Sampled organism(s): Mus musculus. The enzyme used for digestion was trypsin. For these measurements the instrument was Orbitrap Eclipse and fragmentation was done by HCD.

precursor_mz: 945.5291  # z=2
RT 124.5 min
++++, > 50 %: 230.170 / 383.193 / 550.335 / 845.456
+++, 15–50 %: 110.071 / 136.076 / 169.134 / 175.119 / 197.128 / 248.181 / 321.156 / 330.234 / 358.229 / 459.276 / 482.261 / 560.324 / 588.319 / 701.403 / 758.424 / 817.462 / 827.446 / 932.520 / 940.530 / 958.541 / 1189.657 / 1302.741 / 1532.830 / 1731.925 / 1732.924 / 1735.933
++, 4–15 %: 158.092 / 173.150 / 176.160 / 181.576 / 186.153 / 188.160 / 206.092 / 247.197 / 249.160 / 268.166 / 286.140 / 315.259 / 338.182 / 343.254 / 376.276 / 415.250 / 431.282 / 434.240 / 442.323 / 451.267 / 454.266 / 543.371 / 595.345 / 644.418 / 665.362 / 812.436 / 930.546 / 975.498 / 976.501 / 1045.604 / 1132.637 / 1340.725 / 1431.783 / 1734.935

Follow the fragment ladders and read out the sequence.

Taking the precursor at m/z 945.5291 with its charge of 2+, we get a neutral mass of 1889.044 Da.

Starting from water plus a proton (19.018), the y series reads from the C-terminus:
y1 175.119: +156.101 = R
y2 338.182: +163.063 = Y
y3 451.267: +113.085 = L/I
y4 550.335: +99.068 = V
y5 665.362: +115.027 = D
y 932.520: +267.158 = an unresolved gap
y 1045.604: +113.084 = L/I
y 1132.637: +87.033 = S
y 1189.657: +57.020 = G
y 1302.741: +113.084 = L/I
y 1431.783: +129.042 = E
y 1532.830: +101.047 = T
Last y ion to whole peptide (MH+): 357.22 = Q with the terminal +229.16

b ions, from the N-terminus, starting at a proton (1.007):
b1 358.229: +357.222 = Q with the terminal +229.16
b2 459.276: +101.047 = T
b3 588.319: +129.043 = E
b4 701.403: +113.084 = L/I
b5 758.424: +57.021 = G
b6 845.456: +87.032 = S
b7 958.541: +113.085 = L/I
b 1340.725: +382.184 = an unresolved gap

From these steps alone: (tmt)-QTELGSL[gap 267.158]DVLYR. Read L as L or I.

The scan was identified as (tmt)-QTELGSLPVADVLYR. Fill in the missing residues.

PVA accounts for the 267.158 gap (calc. 267.158).
Total: 1889.046 Da calculated, 1889.044 Da from the precursor.

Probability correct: 99%
Assigned peaks: Imm-Y 136.076 | y1-NH3 158.092 | PV-CO internal 169.134 | y1 175.119 | PV internal 197.128 | whole tag 230.170 | PVA internal 268.166 | VAD internal 286.140 | y2-NH3 321.156 | a1 330.234 | y2 338.182 | b1 358.229 | PVAD internal 383.193 | a2 431.282 | y3-NH3 434.240 | y3 451.267 | b2 459.276 | PVADV internal 482.261 | y4 550.335 | a3 560.324 | b3 588.319 | PVADVL internal 595.345 | y5 665.362 | b4 701.403 | b5 758.424 | y7-H2O 817.462 | b6-H2O 827.446 | b6 845.456 | a7 930.546 | y8 932.520 | b7-H2O 940.530 | b7 958.541 | y9 1045.604 | y10 1132.637 | y11 1189.657 | y12 1302.741 | b11 1340.725 | y13 1431.783 | y14 1532.830